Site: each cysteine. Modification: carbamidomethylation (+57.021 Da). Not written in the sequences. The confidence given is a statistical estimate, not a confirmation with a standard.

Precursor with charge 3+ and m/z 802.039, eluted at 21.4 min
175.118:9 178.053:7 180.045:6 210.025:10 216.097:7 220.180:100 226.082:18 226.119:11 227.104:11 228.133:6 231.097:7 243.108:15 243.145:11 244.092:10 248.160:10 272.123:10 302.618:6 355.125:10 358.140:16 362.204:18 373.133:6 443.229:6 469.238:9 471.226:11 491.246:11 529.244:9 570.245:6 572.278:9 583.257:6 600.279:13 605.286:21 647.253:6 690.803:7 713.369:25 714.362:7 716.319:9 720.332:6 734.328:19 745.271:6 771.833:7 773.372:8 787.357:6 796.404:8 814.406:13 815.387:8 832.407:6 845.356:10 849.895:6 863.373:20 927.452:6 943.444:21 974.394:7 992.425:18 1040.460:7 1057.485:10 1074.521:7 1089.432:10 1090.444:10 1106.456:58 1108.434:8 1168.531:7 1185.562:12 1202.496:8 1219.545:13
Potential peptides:
* KNPEMLTENQINEEENENTK (almost certain)
Theoretical neutral mass: 2403.0860 Da; Intensity explained: 66%; Cleavages seen: 16 of 19; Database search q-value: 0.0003; Protein match: Lysine-rich membrane-associated PHISTb protein (PF3D7_0532400, Q8I3F0); Position in protein: 414-433; Protein's organism: Plasmodium falciparum; Precursor neutral mass: 2403.095 Da; Stretches of unproven order: K1-N2, P3-E4, T19-K20
Fragment assignments: y(2) +TK at 248.160 | y(3) +N at 362.204 | y(4) +E at 491.246 | y(5) +N at 605.286 | y(6) +E at 734.328 | y(7) +E at 863.373 | y(8) +E at 992.425 | y(9) +N at 1106.456 | y(10) +I at 1219.545 | b(2) +KN at 243.145 | b(4) +PE at 469.238 | b(5) +M at 600.279 | b(6) +L at 713.369 | b(7) +T at 814.406 | b(8) +E at 943.444 | b(9) +N at 1057.485 | b(9) 2+ at 529.244 | b(10) +Q at 1185.562 | y(6)-H2O at 716.319 | y(7)-H2O at 845.356 | y(8)-H2O at 974.394 | y(9)-NH3 at 1089.432 | y(10)-NH3 at 1202.496 | b(2)-NH3 at 226.119 | b(5)-NH3 at 583.257 | b(7)-H2O at 796.404 | b(9)-NH3 at 1040.460 | b(10)-NH3 at 1168.531 | internal-NT at 216.097 | internal-EN-H2O at 226.082 | internal-PE at 227.104 | internal-IN at 228.133 | internal-TE at 231.097 | internal-NQ at 243.108 | internal-EN at 244.092 | internal-NEE-H2O at 355.125 | internal-PEM at 358.140 | internal-NEE at 373.133 | internal-PEML at 471.226 | y(9)-NH3 iso1 at 1090.444

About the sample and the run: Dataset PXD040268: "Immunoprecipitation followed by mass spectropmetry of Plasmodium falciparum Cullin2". The sample was taken from Plasmodium falciparum 3D7. The sample: material: asexual blood-stage parasites (saponin-isolated); genotype: PfCullin-2-cDDHA knock-in (HA-tagged); treatment: bait PfCullin-2-HA; extract: anti-HA immunoprecipitate. The digestion used trypsin. Run on Q Exactive HF, fragmented with HCD.